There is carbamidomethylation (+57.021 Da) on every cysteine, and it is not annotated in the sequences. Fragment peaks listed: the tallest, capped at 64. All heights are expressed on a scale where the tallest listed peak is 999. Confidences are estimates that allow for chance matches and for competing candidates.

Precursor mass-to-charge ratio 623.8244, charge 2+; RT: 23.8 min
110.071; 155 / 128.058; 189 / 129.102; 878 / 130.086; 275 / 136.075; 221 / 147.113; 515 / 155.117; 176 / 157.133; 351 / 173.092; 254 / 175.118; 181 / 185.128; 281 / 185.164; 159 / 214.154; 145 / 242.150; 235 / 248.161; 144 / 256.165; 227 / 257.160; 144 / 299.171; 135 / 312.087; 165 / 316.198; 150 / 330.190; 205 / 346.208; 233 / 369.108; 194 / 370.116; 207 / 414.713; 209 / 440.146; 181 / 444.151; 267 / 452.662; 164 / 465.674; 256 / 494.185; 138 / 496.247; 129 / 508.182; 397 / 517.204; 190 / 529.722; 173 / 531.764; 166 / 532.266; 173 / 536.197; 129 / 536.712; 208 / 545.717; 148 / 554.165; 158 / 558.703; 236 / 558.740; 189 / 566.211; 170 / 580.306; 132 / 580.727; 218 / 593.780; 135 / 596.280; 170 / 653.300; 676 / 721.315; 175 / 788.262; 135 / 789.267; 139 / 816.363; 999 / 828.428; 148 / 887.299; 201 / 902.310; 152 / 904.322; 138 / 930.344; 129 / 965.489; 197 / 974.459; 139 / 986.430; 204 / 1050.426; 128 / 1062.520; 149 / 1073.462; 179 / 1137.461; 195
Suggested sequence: AIAYHDNITTK (almost certain, 99%)
Modifications: none
Calculated mass: 1245.6354 Da
Mass error: -0.9 ppm
Share of listed intensity explained: 34%
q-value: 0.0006
Peak annotations: y1 at 147.11 | y2 at 248.16 | y7 at 828.43 | y7^2 at 414.71 | y8^2 at 496.25 | y9 at 1062.52 | y9^2 at 531.76 | b2 at 185.13 | b3 at 256.17 | y1-H2O at 129.10 | y1-NH3 at 130.09 | y8-NH3 at 974.46 | b6-H2O at 653.30 | a2 at 157.13 | immonium H at 110.07 | immonium Y at 136.08 | y9^2 M+1 at 532.27

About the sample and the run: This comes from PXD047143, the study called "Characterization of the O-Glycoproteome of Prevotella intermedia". Origin (species): Prevotella intermedia ATCC 25611 = DSM 20706. Experimental condition: strain: ATCC 25611. Proteins were cut into peptides with trypsin. MS/MS acquired on Orbitrap Fusion Lumos.